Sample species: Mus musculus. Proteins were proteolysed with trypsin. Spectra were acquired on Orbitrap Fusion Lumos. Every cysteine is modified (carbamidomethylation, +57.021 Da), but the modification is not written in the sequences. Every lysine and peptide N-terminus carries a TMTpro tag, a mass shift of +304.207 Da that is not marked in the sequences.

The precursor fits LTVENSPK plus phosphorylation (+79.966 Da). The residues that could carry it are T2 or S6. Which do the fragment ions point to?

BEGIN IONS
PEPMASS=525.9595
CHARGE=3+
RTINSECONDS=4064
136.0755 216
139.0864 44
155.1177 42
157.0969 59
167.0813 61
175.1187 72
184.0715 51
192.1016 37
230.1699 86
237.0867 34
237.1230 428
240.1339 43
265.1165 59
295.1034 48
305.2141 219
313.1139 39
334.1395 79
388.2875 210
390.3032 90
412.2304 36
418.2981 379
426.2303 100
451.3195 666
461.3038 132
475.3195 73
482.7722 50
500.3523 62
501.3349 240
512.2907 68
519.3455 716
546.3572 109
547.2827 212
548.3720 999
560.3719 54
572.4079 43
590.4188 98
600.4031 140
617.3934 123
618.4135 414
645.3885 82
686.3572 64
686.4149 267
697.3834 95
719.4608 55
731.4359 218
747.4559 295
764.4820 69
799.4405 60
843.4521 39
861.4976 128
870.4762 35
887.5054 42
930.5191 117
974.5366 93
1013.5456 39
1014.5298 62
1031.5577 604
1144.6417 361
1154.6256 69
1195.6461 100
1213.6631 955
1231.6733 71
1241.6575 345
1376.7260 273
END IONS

Looking at b2 at 519.3455, b3 at 618.4135 and b4 at 747.4559, the match is with S6, not with T2. The site turns out to be S6: LTVENS(+79.97)PK.

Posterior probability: 0.99
Assigned peaks: 305.2141: whole tag, 390.3032: a1, 418.2981: b1, 451.3195: y1, 501.3349: b2-H2O, 519.3455: b2, 548.3720: y2, 590.4188: a3, 600.4031: b3-H2O, 617.3934: y3-H3PO4, 618.4135: b3, 719.4608: a4, 731.4359: y4-H3PO4, 747.4559: b4, 861.4976: b5, 930.5191: b6-H3PO4